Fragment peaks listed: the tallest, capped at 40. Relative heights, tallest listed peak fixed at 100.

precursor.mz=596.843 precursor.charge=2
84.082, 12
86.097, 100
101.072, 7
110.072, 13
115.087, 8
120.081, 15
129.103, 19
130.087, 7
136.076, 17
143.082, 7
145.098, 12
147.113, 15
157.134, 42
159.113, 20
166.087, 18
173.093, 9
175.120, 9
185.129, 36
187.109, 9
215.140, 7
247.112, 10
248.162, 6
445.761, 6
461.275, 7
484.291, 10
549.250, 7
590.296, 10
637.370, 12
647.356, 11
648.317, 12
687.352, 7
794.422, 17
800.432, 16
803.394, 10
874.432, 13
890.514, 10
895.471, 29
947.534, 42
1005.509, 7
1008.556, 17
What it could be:
1. ALLTFYHVTK (prob. 99%)
Mods: none
Monoisotopic mass: 1191.6652 Da
Protein: Importin-11 (IPO11, Q9UI26)
Residues: 147-156
Organism: Homo sapiens
Measured neutral mass: 1191.671 Da
Order taken from the database: A1-L2, H7-V8
Annotation: 84.082 [K-NH3 immonium] | 86.097 [L/I immonium] | 110.072 [H immonium] | 120.081 [F immonium] | 129.103 [y(1)-H2O] | 130.087 [y(1)-NH3] | 136.076 [Y immonium] | 147.113 [y(1)] | 157.134 [a(2)] | 185.129 [b(2)] | 215.140 [LT internal] | 248.162 [y(2)] | 484.291 [y(4)] | 549.250 [TFYH internal] | 647.356 [y(5)] | 794.422 [y(6)] | 895.471 [y(7)] | 1008.556 [y(8)]

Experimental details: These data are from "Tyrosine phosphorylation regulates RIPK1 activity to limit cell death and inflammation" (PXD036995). This one is from Homo sapiens. Conditions of this sample: strain: HEK293T; material: cells; genotype: overexpression of Flag-tagged human RIPK1; treatment: anti-Flag pull-down of Flag-RIPK1; extract: anti-Flag immunoprecipitate, in-gel tryptic digest. Enzymatic digestion was performed using trypsin. The measurements used Orbitrap Fusion as the mass spectrometer and HCD for fragmentation.